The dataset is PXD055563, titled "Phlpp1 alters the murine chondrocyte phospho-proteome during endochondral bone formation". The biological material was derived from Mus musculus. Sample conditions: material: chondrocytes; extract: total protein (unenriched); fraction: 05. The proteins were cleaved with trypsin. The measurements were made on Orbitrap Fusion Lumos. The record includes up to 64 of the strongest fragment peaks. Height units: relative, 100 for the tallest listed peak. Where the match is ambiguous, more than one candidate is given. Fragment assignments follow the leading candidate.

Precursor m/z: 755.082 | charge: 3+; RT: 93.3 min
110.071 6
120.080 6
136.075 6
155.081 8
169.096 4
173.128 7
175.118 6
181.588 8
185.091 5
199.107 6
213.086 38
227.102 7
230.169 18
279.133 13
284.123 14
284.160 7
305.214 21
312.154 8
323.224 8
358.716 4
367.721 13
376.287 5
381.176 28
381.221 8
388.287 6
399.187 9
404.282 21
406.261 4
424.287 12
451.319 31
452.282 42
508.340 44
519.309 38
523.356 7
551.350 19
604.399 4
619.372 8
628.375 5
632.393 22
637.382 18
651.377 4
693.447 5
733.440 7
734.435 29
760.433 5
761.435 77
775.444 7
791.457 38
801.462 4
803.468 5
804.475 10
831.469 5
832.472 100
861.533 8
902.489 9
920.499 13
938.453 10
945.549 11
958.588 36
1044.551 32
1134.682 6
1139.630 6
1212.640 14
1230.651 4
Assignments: y(1) +K[+304.2071] = 451.319 | y(2) +G = 508.340 | y(3) +E = 637.382 | y(4) +P = 734.435 | y(4)^2+ = 367.721 | y(5) +G = 791.457 | y(6) +E = 920.499 | b(1) +[+304.2071]-V = 404.282 | b(2) +D = 519.309 | b(3) +I = 632.393 | b(4) +E = 761.435 | b(5) +A = 832.472 | b(7) +PD = 1044.551 | b(9) +VS = 1230.651 | y(3)-18 = 619.372 | y(4)-18^2+ = 358.716 | y(6)-18 = 902.489 | b(9)-18 = 1212.640 | a(1) = 376.287 | a(3) = 604.399 | a(4) = 733.440 | a(5) = 804.475 | internal-GP = 155.081 | internal-AP = 169.096 | internal-PD-28 = 185.091 | internal-PE-28 = 199.107 | internal-PD = 213.086 | internal-PE = 227.102 | internal-APD = 284.123 | internal-PDV = 312.154 | internal-PDVS = 399.187 | whole tag = 305.214
Ranking:
- [+304.2071]-VDIEAPDVSIEGPEGK[+304.2071]: 99%
Calculated mass: 2262.2240 Da | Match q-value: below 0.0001 | Taxon: Mus musculus | Precursor neutral mass: 2262.224 Da | Stretches of unproven order: P6-D7, V8-S9